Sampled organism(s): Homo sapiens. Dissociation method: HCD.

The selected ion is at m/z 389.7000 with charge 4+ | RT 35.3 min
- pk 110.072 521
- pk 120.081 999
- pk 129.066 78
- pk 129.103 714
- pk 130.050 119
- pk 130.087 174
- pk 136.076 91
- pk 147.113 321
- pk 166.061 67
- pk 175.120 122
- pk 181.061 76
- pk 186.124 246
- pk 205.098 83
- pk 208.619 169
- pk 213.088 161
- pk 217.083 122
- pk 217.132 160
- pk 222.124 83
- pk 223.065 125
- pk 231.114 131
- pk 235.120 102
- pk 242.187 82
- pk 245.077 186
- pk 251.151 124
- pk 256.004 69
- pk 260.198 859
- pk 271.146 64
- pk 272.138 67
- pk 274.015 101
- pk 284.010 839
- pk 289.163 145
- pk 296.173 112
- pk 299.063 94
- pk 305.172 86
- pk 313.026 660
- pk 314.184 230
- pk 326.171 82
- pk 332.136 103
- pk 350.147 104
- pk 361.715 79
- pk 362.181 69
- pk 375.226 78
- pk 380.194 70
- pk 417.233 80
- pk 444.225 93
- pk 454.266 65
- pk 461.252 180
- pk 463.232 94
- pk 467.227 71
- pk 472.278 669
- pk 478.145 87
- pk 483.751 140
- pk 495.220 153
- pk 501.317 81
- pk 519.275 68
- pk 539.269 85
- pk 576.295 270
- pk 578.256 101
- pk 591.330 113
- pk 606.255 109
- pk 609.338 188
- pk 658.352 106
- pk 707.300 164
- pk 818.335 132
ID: GKQFEDELHPDLK (confidence 99%)
Modified residues: none
Chemical formula: C69H106N18O23
Calculated monoisotopic mass: 1554.7678 Da
Protein: Peptidyl-prolyl cis-trans isomerase-like 1 (PPIL1, Q9Y3C6)
Protein positions: 79-91
Precursor neutral mass: 1554.771 Da
Assignments: 110.072 -> H immonium, 120.081 -> F immonium, 129.103 -> y1-H2O, 130.087 -> y1-NH3, 147.113 -> y1, 186.124 -> b2, 213.088 -> internal-PD, 217.083 -> internal-ED-CO, 222.124 -> b4-H2O(2+), 235.120 -> internal-HP, 242.187 -> y2-H2O, 245.077 -> internal-ED, 251.151 -> internal-LH, 260.198 -> y2, 296.173 -> b3-H2O, 305.172 -> y5(2+), 314.184 -> b3, 326.171 -> internal-PDL, 350.147 -> internal-HPD, 361.715 -> y6(2+), 362.181 -> internal-ELH-H2O, 375.226 -> y3, 380.194 -> internal-ELH, 417.233 -> y7-H2O(2+), 444.225 -> b4-NH3, 454.266 -> y4-H2O, 461.252 -> b4, 463.232 -> internal-LHPD, 472.278 -> y4, 483.751 -> y8(2+), 495.220 -> internal-DELH, 539.269 -> y9-H2O(2+), 591.330 -> y5-H2O, 609.338 -> y5